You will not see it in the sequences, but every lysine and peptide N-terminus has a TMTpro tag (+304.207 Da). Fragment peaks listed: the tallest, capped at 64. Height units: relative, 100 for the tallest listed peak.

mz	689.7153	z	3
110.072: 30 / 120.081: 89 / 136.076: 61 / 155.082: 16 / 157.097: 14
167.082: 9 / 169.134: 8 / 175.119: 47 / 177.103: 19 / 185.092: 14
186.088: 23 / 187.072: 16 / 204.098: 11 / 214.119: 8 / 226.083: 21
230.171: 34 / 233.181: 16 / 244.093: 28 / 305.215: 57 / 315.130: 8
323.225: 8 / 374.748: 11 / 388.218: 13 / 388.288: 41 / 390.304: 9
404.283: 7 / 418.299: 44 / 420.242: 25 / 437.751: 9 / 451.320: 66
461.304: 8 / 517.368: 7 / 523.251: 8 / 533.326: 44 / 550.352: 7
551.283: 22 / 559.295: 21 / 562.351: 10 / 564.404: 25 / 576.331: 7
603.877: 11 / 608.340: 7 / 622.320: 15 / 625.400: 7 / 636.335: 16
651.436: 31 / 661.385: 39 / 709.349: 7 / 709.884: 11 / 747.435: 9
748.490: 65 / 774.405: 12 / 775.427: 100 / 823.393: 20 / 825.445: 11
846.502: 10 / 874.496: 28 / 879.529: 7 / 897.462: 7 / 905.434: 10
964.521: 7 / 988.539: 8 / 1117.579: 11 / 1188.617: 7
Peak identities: 451.320 y1; 564.404 y2; 651.436 y3; 748.490 y4; 374.748 y4++; 879.529 y5; 418.299 b1; 533.326 b2; 661.385 b3; 775.427 b4; 874.496 b5; 988.539 b6; 1117.579 b7; 1188.617 b8; 390.304 a1; 747.435 a4; 846.502 a5; 315.130 int. NEA; 305.215 intact tag
Peptide matches:
1) LDQNVNEAMPSLK | very strong
Molecular formula: C77[13C]14H153N19[15N]4O28S | Calculated monoisotopic mass: 2066.1327 Da | Error: -4.2 ppm | Backbone bonds with an ion: 12 of 12 | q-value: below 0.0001 | Source protein: Keratinocyte-associated transmembrane protein 2 (KCT2, Q8NC54) | Location: 246-258 | Precursor neutral mass: 2066.124 Da

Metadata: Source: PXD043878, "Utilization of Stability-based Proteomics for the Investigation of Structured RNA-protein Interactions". The sample material stems from Homo sapiens. Sample details: strain: LNCaP; material: nuclear lysate. Proteins were cut into peptides with trypsin. The mass spectrometer used was Orbitrap Exploris 480, with HCD as the fragmentation method.